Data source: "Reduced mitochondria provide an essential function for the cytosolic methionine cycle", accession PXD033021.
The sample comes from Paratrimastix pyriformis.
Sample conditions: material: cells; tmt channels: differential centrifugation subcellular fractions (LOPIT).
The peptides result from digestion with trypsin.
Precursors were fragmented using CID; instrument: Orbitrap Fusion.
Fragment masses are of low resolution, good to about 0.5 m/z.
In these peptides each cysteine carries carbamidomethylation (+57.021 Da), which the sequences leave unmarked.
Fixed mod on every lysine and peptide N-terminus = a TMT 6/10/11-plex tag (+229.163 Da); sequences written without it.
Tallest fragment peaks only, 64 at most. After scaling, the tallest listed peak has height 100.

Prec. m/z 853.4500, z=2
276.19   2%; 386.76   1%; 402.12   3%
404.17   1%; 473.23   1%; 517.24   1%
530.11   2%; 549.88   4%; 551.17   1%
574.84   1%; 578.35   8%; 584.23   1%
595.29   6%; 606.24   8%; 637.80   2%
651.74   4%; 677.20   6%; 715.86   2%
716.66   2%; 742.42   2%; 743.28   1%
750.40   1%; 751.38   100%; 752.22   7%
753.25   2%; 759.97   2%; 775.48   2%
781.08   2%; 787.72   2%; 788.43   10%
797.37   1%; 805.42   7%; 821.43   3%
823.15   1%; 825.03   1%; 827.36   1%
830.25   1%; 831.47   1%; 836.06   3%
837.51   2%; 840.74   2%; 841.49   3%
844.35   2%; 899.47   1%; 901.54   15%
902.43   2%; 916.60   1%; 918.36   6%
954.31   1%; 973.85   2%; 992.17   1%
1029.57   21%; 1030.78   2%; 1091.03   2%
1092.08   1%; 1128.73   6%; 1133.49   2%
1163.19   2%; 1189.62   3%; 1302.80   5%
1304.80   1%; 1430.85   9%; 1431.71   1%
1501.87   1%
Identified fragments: 276.19 = y(2) | 578.35 = b(3) | 677.20 = y(5) | 788.43 = b(5) | 805.42 = y(6) | 901.54 = b(6) | 902.43 = b(6) iso1 | 918.36 = y(7) | 1029.57 = b(7) | 1128.73 = y(9) | 1189.62 = b(8) | 1302.80 = b(9) | 1430.85 = b(10) | 1431.71 = b(10) iso1
Best hit: FSNPILQCLQAW
Confidence: 99%
Calculated mass: 1704.8861 Da
Share of listed intensity explained: 33%
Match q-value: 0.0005
Protein's organism: Paratrimastix pyriformis